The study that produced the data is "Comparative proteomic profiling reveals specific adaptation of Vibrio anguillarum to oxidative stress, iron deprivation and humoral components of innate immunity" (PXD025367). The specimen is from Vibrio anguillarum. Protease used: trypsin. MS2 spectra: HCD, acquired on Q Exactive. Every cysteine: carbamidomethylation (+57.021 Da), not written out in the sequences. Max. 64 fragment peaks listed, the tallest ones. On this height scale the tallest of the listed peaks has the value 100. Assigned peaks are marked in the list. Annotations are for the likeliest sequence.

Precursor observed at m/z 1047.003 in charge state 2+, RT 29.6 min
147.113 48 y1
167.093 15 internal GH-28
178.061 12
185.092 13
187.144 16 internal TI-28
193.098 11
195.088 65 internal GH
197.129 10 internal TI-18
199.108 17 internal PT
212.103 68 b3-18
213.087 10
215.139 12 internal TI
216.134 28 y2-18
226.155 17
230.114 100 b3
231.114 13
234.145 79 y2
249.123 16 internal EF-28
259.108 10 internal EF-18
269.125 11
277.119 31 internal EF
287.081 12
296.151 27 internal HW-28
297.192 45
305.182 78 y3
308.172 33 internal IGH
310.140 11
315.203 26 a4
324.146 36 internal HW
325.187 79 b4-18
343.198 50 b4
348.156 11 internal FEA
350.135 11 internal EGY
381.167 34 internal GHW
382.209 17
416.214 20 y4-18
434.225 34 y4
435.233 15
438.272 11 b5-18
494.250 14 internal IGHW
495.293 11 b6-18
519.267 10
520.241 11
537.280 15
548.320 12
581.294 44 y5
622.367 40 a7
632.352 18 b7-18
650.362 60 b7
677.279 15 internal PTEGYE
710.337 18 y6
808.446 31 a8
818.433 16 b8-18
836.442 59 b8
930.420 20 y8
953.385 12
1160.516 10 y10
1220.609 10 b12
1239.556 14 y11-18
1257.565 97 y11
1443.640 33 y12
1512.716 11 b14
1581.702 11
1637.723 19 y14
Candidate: GATIIGHWPTEGYEFEASK (confident, 99%)
Cleavages seen: 14 of 18 | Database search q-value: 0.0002 | Organism: Vibrio anguillarum